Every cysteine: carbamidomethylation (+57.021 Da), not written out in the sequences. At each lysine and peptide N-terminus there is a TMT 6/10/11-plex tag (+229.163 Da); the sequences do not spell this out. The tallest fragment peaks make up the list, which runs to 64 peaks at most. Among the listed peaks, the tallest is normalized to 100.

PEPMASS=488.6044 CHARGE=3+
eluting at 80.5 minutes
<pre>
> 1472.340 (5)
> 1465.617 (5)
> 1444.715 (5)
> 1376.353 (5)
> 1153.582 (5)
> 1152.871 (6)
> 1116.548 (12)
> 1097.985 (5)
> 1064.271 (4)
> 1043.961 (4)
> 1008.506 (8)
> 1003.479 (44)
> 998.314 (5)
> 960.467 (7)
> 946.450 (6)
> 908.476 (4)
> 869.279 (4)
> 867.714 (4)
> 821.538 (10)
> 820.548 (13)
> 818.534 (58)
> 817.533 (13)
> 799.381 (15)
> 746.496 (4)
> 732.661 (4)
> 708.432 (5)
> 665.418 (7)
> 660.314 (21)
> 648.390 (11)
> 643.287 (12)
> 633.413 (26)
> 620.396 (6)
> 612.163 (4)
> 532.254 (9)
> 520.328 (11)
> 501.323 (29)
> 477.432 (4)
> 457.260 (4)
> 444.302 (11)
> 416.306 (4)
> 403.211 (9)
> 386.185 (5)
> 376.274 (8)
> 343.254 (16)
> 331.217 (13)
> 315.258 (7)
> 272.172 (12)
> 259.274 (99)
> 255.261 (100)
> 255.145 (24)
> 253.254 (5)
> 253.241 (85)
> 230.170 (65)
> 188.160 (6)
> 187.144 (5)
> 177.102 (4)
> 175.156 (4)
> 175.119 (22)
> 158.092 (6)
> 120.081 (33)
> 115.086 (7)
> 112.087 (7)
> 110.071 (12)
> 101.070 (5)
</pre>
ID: TIGFRQEMPR (confidence 99%)
From protein: Rootletin (MGAL_10B030738, A0A8B6DTX0)
Taxon: Mytilus galloprovincialis
Stretches of unproven order: none
What each peak is: 101.070 -> Imm-Q, 112.087 -> Imm-R-NH3, 120.081 -> Imm-F, 158.092 -> y1-NH3, 175.119 -> y1, 230.170 -> cleaved tag, 255.145 -> y2-NH3, 272.172 -> y2, 331.217 -> b1, 386.185 -> y3-NH3, 403.211 -> y3, 416.306 -> a2, 444.302 -> b2, 501.323 -> b3, 532.254 -> y4, 620.396 -> a4, 643.287 -> y5-NH3, 648.390 -> b4, 660.314 -> y5, 799.381 -> y6-NH3, 946.450 -> y7-NH3, 1003.479 -> y8-NH3

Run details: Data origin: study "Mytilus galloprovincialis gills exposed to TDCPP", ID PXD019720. Sample species: Mytilus galloprovincialis. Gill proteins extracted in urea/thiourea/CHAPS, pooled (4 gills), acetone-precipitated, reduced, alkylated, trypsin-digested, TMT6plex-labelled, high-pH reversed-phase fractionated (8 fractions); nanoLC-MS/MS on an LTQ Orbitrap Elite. Experimental condition: run type: fraction series; material: gills; mixed conditions: control, solvent control (acetone) and TDCPP 10 µg/L at 7 and 28 days; extract: high pH reversed-phase peptide fraction; fraction: fraction 7. Digestion of the proteins employed trypsin. The instrument in this experiment was LTQ Orbitrap Elite.